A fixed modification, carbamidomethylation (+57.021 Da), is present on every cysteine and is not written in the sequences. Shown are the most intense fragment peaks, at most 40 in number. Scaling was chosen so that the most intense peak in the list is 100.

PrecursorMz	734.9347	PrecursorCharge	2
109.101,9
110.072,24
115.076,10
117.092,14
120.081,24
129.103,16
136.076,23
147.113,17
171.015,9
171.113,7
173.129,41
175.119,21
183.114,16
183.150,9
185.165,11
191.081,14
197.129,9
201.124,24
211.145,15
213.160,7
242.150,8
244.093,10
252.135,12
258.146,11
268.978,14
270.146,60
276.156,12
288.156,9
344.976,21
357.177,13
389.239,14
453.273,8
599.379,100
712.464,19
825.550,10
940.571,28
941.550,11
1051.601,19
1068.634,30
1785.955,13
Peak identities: 129.103 [y_1-H2O]; 147.113 [y_1]; 173.129 [a_2]; 183.114 [b_2-H2O]; 183.150 [internal LP-CO]; 201.124 [b_2]; 211.145 [internal LP]; 242.150 [internal IQ]; 244.093 [internal QD]; 258.146 [y_2-H2O]; 270.146 [b_3-H2O]; 276.156 [y_2]; 288.156 [b_3]; 357.177 [internal IQD]; 389.239 [y_3]; 453.273 [internal PLLE]; 599.379 [y_5]; 712.464 [y_6]; 825.550 [y_7]; 940.571 [y_8]; 1051.601 [y_9-NH3]; 1068.634 [y_9]
Ranking: {"ISSIQDLLPLLEK": "99%"}
Modified residues: none
Chemical formula: C67H117N15O21
Matched intensity: 66%
Protein match: Chaperonin GroEL (groL2, A0ABY3Z609)
Residues: 225-237
Observed mass: 1467.855 Da

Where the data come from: This sample is of Streptomyces rimosus subsp. rimosus origin. Conditions of this sample: material: cells. Protease for the digest: trypsin. What were the spectra measured on? Q Exactive HF. Note that fragments of known charge are reported as if singly charged.